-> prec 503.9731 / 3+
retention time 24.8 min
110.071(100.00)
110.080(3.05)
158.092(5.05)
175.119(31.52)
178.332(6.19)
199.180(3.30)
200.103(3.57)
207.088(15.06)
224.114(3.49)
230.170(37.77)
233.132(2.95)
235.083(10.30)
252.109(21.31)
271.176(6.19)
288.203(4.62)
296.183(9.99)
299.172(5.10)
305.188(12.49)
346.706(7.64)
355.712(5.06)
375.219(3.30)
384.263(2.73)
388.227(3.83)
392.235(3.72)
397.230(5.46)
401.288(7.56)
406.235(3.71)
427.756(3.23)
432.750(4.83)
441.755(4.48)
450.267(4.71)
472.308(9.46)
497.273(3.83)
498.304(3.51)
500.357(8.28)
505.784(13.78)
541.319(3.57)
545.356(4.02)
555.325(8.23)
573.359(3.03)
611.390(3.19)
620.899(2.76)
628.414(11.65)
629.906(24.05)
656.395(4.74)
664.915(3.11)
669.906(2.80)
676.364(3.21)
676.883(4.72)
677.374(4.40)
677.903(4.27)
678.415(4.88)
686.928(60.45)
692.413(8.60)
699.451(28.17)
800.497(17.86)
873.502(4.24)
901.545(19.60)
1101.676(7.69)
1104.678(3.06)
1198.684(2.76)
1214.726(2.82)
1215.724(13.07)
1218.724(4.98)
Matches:
1) HNK(tmt)TTAQVLIR (confidence 99%)
PTMs: a TMT 6/10/11-plex tag on K3; Precursor error: -1.0 ppm; Matched intensity: 79%; Bonds covered: 10 of 10; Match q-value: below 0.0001; Organism: Homo sapiens; Order not fixed by the main ion series: none
Annotation: y1 (175.119), y2 (288.203), y3 (401.288), y4 (500.357), y5 (628.414), y6 (699.451), y7 (800.497), y8 (901.545), y9^2 (629.906), y10^2 (686.928), b2 (252.109), b3^2 (305.188), b4^2 (355.712), b5^2 (406.235), b6^2 (441.755), b7^2 (505.784), y1-NH3 (158.092), y2-NH3 (271.176), y3-NH3 (384.263), y5-NH3 (611.390), y7-NH3^2 (392.235), y9-H2O^2 (620.899), y10-NH3^2 (678.415), b2-NH3 (235.083), b3-H2O^2 (296.183), b4-H2O^2 (346.706), b5-H2O^2 (397.230), b6-H2O^2 (432.750), b7-NH3^2 (497.273), a2 (224.114), precursor-NH3^3 (498.304), int. AQ (200.103), int. AQV (299.172), int. NK(tmt) (472.308), int. NK(tmt)T (573.359), immonium H (110.071), intact tag (230.170)

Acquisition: Sample origin: Homo sapiens. Recorded for this sample: material: cultured cells. The peptides come from proteins digested with trypsin. The measurements used Orbitrap Fusion Lumos as the mass spectrometer and HCD for fragmentation.